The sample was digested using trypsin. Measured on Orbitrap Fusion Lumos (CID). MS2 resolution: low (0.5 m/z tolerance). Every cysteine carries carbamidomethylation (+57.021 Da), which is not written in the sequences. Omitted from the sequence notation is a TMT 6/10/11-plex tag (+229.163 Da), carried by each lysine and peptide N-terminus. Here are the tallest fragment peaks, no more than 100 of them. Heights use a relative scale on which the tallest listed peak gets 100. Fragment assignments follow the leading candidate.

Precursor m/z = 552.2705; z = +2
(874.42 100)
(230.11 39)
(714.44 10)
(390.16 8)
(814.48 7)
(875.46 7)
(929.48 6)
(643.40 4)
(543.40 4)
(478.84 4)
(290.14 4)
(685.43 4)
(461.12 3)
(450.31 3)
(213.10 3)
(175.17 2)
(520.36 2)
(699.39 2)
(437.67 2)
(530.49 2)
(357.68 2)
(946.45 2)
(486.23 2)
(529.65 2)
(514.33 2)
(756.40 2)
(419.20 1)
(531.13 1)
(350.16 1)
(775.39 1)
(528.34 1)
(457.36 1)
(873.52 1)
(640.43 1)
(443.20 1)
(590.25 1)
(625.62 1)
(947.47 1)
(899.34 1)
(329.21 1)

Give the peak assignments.
y2 at 230.11, y3 at 390.16, y4 at 461.12, b4 at 514.33, b5 at 643.40, b6 at 714.44, b7 at 874.42, y2-NH3 at 213.10, precursor-H2O 2+ at 543.40, b7 iso1 at 875.46

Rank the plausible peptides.
GGVAEACPN (99%)

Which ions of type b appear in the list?
b4, b5, b6 and b7.

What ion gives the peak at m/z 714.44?
It is b6 at m/z 714.44: the first 6 residues (GGVAEA), charge 1+.

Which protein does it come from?
Tubulin-specific chaperone E (TBCE, Q15813), residues 146 to 154.

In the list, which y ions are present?
y2, y3 and y4.